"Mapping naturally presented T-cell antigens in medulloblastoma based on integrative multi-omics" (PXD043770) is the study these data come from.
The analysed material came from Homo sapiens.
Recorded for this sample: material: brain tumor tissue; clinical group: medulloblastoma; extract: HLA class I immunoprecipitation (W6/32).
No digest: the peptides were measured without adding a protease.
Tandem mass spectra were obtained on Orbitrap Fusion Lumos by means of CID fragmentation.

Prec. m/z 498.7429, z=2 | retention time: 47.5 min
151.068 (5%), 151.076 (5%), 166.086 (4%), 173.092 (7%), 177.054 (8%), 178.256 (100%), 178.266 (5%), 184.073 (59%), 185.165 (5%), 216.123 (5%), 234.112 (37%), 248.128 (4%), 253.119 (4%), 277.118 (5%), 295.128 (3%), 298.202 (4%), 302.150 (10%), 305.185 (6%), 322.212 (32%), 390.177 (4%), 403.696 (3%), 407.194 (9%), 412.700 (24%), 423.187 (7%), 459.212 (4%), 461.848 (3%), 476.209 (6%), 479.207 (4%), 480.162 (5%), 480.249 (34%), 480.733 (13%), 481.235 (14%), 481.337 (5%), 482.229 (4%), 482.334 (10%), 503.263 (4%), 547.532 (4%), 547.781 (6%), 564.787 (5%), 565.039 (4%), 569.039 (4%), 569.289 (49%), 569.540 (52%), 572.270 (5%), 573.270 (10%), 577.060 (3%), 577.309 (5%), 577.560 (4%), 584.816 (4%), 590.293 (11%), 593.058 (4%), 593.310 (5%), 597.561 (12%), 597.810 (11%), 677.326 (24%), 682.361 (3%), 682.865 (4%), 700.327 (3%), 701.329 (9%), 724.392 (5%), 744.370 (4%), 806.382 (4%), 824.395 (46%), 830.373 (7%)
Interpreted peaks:
166.09,y1
253.12,y2
390.18,y3
503.26,y4
590.29,y5
677.33,y6
824.40,y7
412.70,y7 2+
173.09,b2
407.19,b4
744.37,b7
806.38,y7-H2O
403.70,y7-H2O 2+
302.15,b3-H2O
423.19,int. TFSS
ID: ATFSSIHSF [confident]
Modified residues: none
Elemental formula: C46H65N11O14
Monoisotopic mass: 995.4712 Da
Precursor error: +0.0 ppm
Explained intensity: 21%
Bond coverage: 7 of 8
Protein: Perilipin-3 (PLIN3, O60664)
Residues: 371-379
Measured neutral mass: 995.471 Da
Order not shown by the fragments: A1-T2